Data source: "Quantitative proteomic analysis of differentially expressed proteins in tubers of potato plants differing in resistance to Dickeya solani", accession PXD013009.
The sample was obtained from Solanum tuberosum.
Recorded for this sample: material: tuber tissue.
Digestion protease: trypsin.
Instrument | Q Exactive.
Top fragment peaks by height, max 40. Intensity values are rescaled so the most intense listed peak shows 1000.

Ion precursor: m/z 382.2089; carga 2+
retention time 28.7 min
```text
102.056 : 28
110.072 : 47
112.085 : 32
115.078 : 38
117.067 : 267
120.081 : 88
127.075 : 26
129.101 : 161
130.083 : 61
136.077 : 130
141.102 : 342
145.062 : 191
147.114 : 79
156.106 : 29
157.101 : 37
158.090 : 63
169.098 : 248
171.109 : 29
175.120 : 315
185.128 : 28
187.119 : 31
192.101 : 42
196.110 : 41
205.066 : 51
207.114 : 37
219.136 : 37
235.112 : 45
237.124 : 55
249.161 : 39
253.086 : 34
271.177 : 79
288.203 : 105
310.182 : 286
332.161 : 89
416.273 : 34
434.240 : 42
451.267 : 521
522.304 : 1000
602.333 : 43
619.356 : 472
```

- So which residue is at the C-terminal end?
  R (arginine).

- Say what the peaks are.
  a2	117.067
imm(Y)	136.077
internal-PA-CO	141.102
b2	145.062
y1-NH3	158.090
internal-PA	169.098
y1	175.120
y2-NH3	271.177
y2	288.203
y5^2	310.182
internal-PAY	332.161
y3-NH3	434.240
y3	451.267
y4	522.304
y5-NH3	602.333
y5	619.356

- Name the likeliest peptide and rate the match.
  GSPAYLR
Probability correct: 99%
Competing matches: none

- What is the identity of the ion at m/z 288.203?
  The signal at m/z 288.203 corresponds to y2, namely the last 2 residues (LR), charge 1+.

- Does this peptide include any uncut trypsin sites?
  Missed sites: 0.

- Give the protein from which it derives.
  allene-oxide cyclase (KY290_015160, A0ABQ7VTV9), residues 91 to 97; it is shared, with other genes numbering 2.